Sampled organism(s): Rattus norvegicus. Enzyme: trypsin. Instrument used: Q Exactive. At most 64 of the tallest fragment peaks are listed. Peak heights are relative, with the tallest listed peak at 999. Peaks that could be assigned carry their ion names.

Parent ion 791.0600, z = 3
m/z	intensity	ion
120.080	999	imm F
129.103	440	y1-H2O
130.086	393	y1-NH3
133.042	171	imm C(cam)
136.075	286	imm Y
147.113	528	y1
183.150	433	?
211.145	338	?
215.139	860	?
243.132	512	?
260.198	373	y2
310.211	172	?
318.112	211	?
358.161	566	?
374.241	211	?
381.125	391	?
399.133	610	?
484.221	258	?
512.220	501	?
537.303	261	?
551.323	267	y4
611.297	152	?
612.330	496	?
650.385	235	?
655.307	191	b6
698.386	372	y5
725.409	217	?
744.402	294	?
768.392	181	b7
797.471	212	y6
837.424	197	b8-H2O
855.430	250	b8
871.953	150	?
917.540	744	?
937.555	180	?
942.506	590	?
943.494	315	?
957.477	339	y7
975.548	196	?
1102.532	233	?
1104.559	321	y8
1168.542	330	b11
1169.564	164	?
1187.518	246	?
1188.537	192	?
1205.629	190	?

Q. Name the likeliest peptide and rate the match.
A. TTDTVHLSPTDVFC[+57.0215]VFYQLK
Probability correct: 0.99

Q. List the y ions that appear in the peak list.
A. y1, y2, y4, y5, y6, y7 and y8.

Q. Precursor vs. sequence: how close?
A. theoretical_mz=791.0595; error=+0.7 ppm.

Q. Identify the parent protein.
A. Proteasome assembly chaperone 1 (Psmg1, A0A8I6A4K6), residues 126 to 145; the same sequence is also encoded elsewhere (other genes: 1).

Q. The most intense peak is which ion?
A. The peak at m/z 120.080 belongs to imm F, i.e. the immonium ion of phenylalanine.